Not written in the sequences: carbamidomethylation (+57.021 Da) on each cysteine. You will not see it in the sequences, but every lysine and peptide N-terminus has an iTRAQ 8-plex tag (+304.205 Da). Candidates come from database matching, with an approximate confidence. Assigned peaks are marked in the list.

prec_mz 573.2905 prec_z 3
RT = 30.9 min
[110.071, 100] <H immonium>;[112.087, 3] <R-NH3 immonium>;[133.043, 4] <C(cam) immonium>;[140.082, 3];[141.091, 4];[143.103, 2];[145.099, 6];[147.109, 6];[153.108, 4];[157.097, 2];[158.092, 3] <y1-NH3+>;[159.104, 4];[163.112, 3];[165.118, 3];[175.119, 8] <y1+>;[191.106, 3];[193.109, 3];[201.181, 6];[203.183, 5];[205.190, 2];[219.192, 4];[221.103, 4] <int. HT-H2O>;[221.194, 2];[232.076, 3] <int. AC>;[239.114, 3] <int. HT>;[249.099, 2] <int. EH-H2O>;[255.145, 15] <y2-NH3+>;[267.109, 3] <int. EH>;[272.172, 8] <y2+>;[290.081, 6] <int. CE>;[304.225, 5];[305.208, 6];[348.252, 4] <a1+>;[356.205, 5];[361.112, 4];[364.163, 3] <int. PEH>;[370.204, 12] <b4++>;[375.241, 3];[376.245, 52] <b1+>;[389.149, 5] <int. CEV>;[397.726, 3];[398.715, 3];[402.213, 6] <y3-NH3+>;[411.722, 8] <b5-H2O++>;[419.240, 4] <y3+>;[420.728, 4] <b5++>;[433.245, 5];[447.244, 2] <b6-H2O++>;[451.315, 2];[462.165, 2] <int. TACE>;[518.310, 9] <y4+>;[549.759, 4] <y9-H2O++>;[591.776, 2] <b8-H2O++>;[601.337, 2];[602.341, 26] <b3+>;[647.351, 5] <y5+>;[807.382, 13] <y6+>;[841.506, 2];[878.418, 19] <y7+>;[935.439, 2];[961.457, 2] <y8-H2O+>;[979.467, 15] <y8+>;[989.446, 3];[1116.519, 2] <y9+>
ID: APEHTACEVFPR - 99%
Chemical formula: C68[13C]7H116N21[15N]O22S | Monoisotopic mass: 1716.8560 Da | Error: -3.7 ppm | Cleavages seen: 10 of 11 | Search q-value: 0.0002 | Observed mass: 1716.850 Da

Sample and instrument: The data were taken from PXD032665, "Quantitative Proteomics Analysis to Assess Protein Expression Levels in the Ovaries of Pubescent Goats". Sample source (organism): Capra hircus. Experimental condition: strain: Anhui white goat; material: ovary; itraq mix: prepubertal and pubertal ovaries. Proteolysis: trypsin. MS/MS acquired on Q Exactive HF.